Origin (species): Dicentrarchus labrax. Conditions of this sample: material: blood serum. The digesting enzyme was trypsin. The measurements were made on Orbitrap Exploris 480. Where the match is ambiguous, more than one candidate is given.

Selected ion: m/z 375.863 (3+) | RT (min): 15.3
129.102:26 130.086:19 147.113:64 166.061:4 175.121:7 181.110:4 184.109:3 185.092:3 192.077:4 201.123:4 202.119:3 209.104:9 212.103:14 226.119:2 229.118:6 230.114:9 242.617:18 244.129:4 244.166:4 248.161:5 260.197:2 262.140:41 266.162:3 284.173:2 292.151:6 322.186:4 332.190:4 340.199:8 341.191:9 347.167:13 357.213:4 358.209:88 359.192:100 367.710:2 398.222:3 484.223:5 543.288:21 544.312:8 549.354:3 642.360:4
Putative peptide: RGTLDVHGDR
Conf.: probable, 90%
Modifications: none
Calculated mass: 1124.5687 Da
Bond coverage: 4 of 9
Protein match: Hephaestin (cp, A0A8C4EIT7)
Species: Dicentrarchus labrax
Order taken from the database: R1-D5, G8-D9
Assigned peaks:
129.102 26 ?
130.086 19 ?
147.113 64 ?
166.061 4 ?
175.121 7 y1
181.110 4 ?
184.109 3 ?
185.092 3 ?
192.077 4 ?
201.123 4 ?
202.119 3 ?
209.104 9 ?
212.103 14 ?
226.119 2 ?
229.118 6 ?
230.114 9 ?
242.617 18 y4 2+
244.129 4 ?
244.166 4 ?
248.161 5 ?
260.197 2 ?
262.140 41 ?
266.162 3 ?
284.173 2 ?
292.151 6 y5 2+
322.186 4 ?
332.190 4 ?
340.199 8 ?
341.191 9 ?
347.167 13 y3
357.213 4 ?
358.209 88 ?
359.192 100 ?
367.710 2 ?
398.222 3 ?
484.223 5 y4
543.288 21 b5
544.312 8 ?
549.354 3 ?
642.360 4 b6